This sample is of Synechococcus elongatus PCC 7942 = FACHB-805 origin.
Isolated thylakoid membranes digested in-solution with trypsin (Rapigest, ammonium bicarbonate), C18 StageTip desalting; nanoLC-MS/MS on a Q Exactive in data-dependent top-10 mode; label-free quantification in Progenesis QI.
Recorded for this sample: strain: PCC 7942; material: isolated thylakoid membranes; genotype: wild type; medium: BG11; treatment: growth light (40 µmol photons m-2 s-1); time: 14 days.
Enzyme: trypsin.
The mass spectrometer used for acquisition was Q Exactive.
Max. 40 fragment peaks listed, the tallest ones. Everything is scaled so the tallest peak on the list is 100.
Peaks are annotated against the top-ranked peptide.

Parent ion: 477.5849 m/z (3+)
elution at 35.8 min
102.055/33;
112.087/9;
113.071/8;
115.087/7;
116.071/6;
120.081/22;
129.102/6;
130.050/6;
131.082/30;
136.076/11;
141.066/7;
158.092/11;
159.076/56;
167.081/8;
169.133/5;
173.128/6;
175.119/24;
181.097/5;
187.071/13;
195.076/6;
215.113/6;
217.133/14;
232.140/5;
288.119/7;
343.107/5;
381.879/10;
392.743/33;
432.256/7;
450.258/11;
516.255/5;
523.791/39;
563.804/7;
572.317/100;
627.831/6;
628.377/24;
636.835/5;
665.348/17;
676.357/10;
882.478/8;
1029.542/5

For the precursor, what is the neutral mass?
A neutral mass of 1429.733 Da follows from (m/z − 1.00728) × 3.

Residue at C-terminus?
That is arginine (R).

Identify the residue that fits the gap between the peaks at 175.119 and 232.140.
Difference 57.021, in line with glycine (G) (residue mass 57.021).

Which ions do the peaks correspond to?
175.119 = y1 | 232.140 = y2 | 432.256 = y4 | 628.377 = y6 | 392.743 = y7^2 | 450.258 = y8^2 | 523.791 = y9^2 | 572.317 = y10^2 | 381.879 = y10^3 | 636.835 = y11^2 | 665.348 = y12^2 | 159.076 = b2 | 288.119 = b3 | 158.092 = y1-NH3 | 215.113 = y2-NH3 | 882.478 = y8-NH3 | 1029.542 = y9-NH3 | 563.804 = y10-NH3^2 | 627.831 = y11-H2O^2 | 141.066 = b2-H2O | 131.082 = a2 | 187.071 = int(GE) | 516.255 = int(PFDR) | 102.055 = imm E | 112.087 = imm R-NH3 | 120.081 = imm F

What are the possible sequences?
TGEPFDRPVTVGR, probability 0.99